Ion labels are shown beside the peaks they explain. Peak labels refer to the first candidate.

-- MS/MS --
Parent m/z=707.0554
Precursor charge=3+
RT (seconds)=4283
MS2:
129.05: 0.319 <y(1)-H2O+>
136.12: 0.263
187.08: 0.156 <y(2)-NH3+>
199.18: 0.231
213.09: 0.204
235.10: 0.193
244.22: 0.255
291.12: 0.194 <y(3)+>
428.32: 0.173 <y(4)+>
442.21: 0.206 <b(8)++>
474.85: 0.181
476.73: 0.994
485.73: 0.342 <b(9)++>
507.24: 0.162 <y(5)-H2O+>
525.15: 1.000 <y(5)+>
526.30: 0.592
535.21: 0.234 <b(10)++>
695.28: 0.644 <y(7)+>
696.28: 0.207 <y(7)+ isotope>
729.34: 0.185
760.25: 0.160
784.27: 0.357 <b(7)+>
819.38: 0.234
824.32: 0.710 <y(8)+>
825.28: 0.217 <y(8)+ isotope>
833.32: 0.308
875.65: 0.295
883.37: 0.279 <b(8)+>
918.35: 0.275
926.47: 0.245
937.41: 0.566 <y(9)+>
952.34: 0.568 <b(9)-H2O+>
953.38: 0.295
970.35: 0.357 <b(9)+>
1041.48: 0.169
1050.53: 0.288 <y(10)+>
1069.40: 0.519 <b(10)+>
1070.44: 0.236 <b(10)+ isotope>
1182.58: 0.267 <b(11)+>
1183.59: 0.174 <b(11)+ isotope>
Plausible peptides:
1) NSDRTPLVSVLLEGLPHSGK (99%)
PTMs: none | Calculated monoisotopic mass: 2118.1433 Da | Share of listed intensity explained: 62% | Cleavages seen: 10 of 19 | Observed mass: 2118.144 Da | Order not shown by the fragments: N1-L7, G14-L15, S18-K20

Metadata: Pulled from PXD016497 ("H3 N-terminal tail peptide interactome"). The sample was sourced from Xenopus laevis. The protein sample was treated with trypsin for digestion. The mass spectrometer used was Orbitrap Fusion, with HCD as the fragmentation method. MS2 resolution: low (0.5 m/z tolerance).